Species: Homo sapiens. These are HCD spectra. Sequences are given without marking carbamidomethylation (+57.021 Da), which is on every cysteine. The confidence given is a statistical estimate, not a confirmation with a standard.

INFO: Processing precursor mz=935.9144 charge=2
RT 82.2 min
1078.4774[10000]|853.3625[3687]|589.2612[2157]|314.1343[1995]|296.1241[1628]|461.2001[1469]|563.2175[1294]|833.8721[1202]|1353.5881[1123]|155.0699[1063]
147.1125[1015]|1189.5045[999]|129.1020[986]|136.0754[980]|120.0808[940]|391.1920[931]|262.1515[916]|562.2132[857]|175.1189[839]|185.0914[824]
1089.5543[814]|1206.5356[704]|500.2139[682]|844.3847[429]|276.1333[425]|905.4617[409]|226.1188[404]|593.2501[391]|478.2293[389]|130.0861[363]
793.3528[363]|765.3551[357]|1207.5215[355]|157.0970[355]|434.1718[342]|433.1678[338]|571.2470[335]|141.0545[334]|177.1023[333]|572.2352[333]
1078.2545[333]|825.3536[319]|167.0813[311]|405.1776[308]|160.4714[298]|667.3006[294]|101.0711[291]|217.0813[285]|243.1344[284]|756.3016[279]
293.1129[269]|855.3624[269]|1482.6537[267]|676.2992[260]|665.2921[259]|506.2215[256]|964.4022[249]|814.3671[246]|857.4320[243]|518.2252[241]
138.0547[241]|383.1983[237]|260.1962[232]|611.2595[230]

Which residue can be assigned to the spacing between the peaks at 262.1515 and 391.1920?
That is a gap of 129.0405, so it matches glutamate (E) (residue mass 129.0426).

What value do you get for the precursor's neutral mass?
Multiplying (m/z − 1.00728) by 2 gives a neutral mass of 1869.814 Da.

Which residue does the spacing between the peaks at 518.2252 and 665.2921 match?
With a residue mass of 147.0684, phenylalanine (F) matches the gap of 147.0669.

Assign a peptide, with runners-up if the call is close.
GFPSEFQPQPYSDESR
Chance of being right: 0.99

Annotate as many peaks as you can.
  175.1189 y_1 +R
  262.1515 y_2 +S
  391.1920 y_3 +E
  506.2215 y_4 +D
  593.2501 y_5 +S
  756.3016 y_6 +Y
  853.3625 y_7 +P
  1078.4774 y_9 +PQ
  1206.5356 y_10 +Q
  1353.5881 y_11 +F
  1482.6537 y_12 +E
  833.8721 y_14^2 +PS
  518.2252 b_5
  665.2921 b_6 +F
  793.3528 b_7 +Q
  964.4022 y_8-17
  1189.5045 y_10-17
  825.3536 y_14-17^2
  500.2139 b_5-18
  177.1023 a_2
  765.3551 a_7
  157.0970 int(PS-28)
  167.0813 int(PS-18)
  185.0914 int(PS)
  217.0813 int(SE)
  226.1188 int(QP)
  276.1333 int(FQ)
  296.1241 int(PSE-18)
  314.1343 int(PSE)
  405.1776 int(EFQ)
  461.2001 int(FPSE)
  589.2612 int(PSEFQ)
  101.0711 imm. Q
  120.0808 imm. F
  136.0754 imm. Y

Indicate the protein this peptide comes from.
Radial spoke head protein 6 homolog A (RSPH6A, Q9H0K4), residues 93 to 108.

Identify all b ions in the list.
b5, b6 and b7.